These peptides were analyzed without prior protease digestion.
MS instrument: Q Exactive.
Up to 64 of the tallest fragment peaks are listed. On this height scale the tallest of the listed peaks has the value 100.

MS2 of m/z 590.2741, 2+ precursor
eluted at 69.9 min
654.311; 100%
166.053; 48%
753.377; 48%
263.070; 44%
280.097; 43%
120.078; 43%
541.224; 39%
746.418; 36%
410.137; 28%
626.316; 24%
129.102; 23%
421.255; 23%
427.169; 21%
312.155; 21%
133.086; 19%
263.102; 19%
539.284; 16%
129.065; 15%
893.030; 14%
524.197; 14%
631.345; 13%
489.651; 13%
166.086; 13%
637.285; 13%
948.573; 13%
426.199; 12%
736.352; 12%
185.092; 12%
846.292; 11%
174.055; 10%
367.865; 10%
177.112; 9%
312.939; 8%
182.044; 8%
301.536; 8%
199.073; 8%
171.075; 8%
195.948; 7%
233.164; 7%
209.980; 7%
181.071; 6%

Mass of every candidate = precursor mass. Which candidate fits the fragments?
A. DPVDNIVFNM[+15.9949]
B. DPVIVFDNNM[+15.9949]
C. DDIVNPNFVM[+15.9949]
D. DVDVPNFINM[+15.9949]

Answer: A
b and y ions matched: 7 for A, 3 for B, 2 for C and 2 for D.

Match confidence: near certain, 99%
Annotation: 654.311: b6+ | 166.053: y1+ | 753.377: b7+ | 263.070: y2-NH3+ | 280.097: y2+ | 120.078: immonium F | 541.224: b5+ | 410.137: y3-NH3+ | 626.316: a6+ | 427.169: y3+ | 312.155: b3+ | 539.284: int. PVDNI | 524.197: b5-NH3+ | 637.285: b6-NH3+ | 426.199: int. PVDN | 736.352: b7-NH3+ | 185.092: a2+